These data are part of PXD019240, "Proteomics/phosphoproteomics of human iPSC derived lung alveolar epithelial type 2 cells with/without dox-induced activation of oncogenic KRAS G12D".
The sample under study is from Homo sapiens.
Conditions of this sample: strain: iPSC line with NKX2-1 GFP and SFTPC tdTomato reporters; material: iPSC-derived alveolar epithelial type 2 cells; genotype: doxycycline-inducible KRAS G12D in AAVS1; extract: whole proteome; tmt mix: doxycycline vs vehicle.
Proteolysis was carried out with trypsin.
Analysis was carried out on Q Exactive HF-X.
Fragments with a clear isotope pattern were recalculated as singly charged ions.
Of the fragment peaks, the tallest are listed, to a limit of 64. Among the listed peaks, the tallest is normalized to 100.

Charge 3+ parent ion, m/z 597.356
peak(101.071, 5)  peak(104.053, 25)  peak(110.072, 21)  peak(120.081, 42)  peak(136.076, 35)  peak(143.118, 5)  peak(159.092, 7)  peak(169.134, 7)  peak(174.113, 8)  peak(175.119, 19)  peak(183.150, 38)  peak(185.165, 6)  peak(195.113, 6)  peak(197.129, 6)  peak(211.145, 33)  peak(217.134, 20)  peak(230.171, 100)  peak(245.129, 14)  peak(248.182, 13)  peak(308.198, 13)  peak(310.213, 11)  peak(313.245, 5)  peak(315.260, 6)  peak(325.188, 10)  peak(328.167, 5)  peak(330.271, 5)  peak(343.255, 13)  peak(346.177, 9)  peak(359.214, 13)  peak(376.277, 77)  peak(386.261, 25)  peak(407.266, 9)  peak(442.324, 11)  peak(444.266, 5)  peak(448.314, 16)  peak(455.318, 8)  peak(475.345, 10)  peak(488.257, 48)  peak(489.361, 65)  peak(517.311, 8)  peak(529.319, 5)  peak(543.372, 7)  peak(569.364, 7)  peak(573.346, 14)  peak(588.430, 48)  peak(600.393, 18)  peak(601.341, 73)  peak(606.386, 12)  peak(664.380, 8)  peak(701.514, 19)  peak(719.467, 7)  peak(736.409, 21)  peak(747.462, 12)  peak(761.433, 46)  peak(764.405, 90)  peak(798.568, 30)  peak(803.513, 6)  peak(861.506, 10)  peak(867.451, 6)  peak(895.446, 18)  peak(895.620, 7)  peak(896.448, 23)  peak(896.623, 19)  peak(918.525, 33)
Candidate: (tmt)-EELYMPPLVIK(tmt) 99%
Modified residues: a TMT 6/10/11-plex tag on the N-terminus and a TMT 6/10/11-plex tag on K11
Monoisotopic mass: 1789.0465 Da
Intensity explained: 62%
Bond coverage: 10 of 10
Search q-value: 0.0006
Organism: Homo sapiens
Identified fragments:
y1: 376.277
y2: 489.361
y3: 588.430
y4: 701.514
y5: 798.568
y6: 895.620
y6²⁺: 448.314
b1: 359.214
b2: 488.257
b3: 601.341
b4: 764.405
b5: 895.446
a3: 573.346
a4: 736.409
a5: 867.451
int. PL-CO: 183.150
int. PP: 195.113
int. PL: 211.145
int. PPL: 308.198
int. PLV: 310.213
int. PPLV: 407.266
M immonium: 104.053
Y immonium: 136.076
tag ion: 230.171